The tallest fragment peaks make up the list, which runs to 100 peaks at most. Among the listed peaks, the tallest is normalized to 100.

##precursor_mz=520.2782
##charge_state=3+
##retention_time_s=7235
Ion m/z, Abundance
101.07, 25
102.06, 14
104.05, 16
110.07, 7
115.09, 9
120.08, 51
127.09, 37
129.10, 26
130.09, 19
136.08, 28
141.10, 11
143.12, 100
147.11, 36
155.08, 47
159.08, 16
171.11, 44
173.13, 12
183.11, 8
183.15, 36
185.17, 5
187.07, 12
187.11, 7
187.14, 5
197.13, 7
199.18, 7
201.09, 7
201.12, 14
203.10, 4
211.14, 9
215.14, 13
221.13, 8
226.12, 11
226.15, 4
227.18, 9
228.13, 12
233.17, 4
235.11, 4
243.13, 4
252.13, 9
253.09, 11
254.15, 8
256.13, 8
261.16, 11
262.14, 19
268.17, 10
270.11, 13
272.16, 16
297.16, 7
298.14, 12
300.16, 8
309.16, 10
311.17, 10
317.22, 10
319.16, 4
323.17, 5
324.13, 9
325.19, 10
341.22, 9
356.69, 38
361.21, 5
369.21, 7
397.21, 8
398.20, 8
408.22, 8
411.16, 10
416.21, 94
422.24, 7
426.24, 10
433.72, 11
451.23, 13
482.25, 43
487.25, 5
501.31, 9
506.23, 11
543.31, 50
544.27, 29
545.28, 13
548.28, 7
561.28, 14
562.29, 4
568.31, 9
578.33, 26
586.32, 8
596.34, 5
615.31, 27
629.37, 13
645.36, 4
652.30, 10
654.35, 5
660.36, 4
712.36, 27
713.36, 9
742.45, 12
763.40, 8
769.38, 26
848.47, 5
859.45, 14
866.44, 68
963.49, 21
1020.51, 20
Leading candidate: GLTGPIGPPGPAGAPGDK [99%]
Elemental formula: C69H111N19O22 | Monoisotopic mass: 1557.8151 Da | Precursor mass error: -1.5 ppm | Matched intensity: 63% | Bonds covered: 15 of 17 | Protein match: Collagen alpha-1(I) chain (COL1A1, P02452) | Protein positions: 764-781 | Taxon: Homo sapiens | Precursor neutral mass: 1557.813 Da
Fragment annotation:
127.09 int(GP-CO)
129.10 y1-H2O
130.09 y1-NH3
143.12 a2
147.11 y1
155.08 int(GP)
159.08 int(TG)
171.11 b2
183.15 int(PI-CO)
187.14 int(LT-CO)
197.13 int(LT-H2O)
211.14 int(PI)
215.14 int(LT)
226.12 int(GPA)
252.13 int(GPP)
254.15 b3-H2O
256.13 int(TGP)
262.14 y2
268.17 int(GPI)
270.11 int(PGD)
272.16 b3
297.16 int(PAGA)
309.16 int(GPPG)
311.17 b4-H2O
319.16 y3
323.17 int(PGPA)
325.19 int(GPIG)
356.69 y8++
369.21 int(LTGP)
398.20 y4-H2O
408.22 b5-H2O
416.21 y4
426.24 b5
433.72 y10++
451.23 int(PGPAGA)
482.25 y11++
487.25 y5
544.27 y6
578.33 b7-H2O
596.34 b7
615.31 y7
712.36 y8
769.38 y9
866.44 y10
963.49 y11
1020.51 y12

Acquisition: Sample source (organism): Homo sapiens. Acquired with HCD fragmentation.